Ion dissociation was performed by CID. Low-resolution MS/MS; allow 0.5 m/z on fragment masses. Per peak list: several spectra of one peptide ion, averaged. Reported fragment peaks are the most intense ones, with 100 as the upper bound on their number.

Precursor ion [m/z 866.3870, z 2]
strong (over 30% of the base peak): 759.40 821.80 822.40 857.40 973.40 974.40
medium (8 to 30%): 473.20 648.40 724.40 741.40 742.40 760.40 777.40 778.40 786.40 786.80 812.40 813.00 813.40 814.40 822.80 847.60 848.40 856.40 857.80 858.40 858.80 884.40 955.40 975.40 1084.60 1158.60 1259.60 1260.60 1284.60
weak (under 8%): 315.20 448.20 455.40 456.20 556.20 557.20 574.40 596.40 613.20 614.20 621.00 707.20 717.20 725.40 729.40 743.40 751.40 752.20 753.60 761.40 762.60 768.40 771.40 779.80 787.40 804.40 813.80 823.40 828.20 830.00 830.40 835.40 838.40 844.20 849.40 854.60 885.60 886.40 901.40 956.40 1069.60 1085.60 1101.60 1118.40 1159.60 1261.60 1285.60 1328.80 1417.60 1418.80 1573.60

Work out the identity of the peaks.
448.20 y5, 648.40 y7 +AE, 777.40 y8 +E, 973.40 y10 +PV, 1101.60 y11 +Q, 1158.60 y12 +G, 1259.60 y13 +T, 315.20 b3 +NAE, 473.20 b5 +SA, 574.40 b6 +T, 759.40 b8 +GQ, 856.40 b9 +P, 955.40 b10 +V, 1084.60 b11 +E, 1284.60 b13 +AE, 455.40 b5-H2O, 456.20 b5-NH3, 556.20 b6-H2O, 741.40 b8-H2O, 838.40 b9-H2O, 857.40 precursor-H2O²⁺, 760.40 b8+i, 956.40 b10+i, 974.40 y10+i, 1085.60 b11+i, 1159.60 y12+i, 1260.60 y13+i, 1285.60 b13+i

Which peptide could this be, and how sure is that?
NAESATGQPVEAESEAAA
Reliability: 0.99

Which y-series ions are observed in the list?
y5, y7, y8, y10, y11, y12 and y13.

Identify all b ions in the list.
b3, b5, b6, b8, b9, b10, b11 and b13.

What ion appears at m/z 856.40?
m/z 856.40 corresponds to b9, i.e. the first 9 residues (NAESATGQP), charge 1+.